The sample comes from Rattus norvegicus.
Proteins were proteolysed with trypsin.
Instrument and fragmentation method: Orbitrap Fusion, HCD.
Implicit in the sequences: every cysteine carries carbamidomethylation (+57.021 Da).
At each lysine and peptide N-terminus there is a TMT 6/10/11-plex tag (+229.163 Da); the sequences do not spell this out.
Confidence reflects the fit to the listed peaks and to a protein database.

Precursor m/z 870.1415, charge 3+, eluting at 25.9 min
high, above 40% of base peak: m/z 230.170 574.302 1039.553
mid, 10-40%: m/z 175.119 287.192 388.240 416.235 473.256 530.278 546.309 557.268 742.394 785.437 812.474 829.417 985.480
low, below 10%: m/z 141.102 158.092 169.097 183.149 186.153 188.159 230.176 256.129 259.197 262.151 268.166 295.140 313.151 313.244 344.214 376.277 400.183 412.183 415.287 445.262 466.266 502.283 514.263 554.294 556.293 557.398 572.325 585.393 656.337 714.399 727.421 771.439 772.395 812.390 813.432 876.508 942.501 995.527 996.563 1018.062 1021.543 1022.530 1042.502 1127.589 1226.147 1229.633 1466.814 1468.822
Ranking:
* GEGTPAAGDGLGKPLGPTPSQSR 99%
Modifications: only the fixed ones
Formula: C106[13C]8H188N30[15N]2O37
Error: +0.2 ppm
Cleavages seen: 16 of 22
Neutral mass: 2607.403 Da
Order not fixed by the main ion series: P5-A6, G8-D9, G12-K13, P17-T18, P19-Q21
Marked peaks:
141.102 int. PA-28
158.092 y_1-17
169.097 int. PA
175.119 y_1
230.170 whole tag
256.129 int. GTP
259.197 a_1
262.151 y_2
268.166 int. PLG
287.192 b_1
295.140 int. PSQ-18
313.151 int. PSQ
388.240 a_2
400.183 int. PSQS
412.183 int. PAAGD
415.287 int. GK
416.235 b_2
445.262 a_3
466.266 int. PLGPT
473.256 b_3
546.309 a_4
556.293 b_4-18
557.268 y_5-17
574.302 b_4
585.393 int. GLGK
714.399 a_6
727.421 y_12^2
742.394 b_6
772.395 y_7
785.437 b_13^2
812.390 y_8-17
812.474 y_14^2
813.432 b_7
829.417 y_8
942.501 y_9
985.480 b_9
1018.062 b_18^2
1021.543 y_10-18
1022.530 y_10-17
1039.553 y_10
1042.502 b_10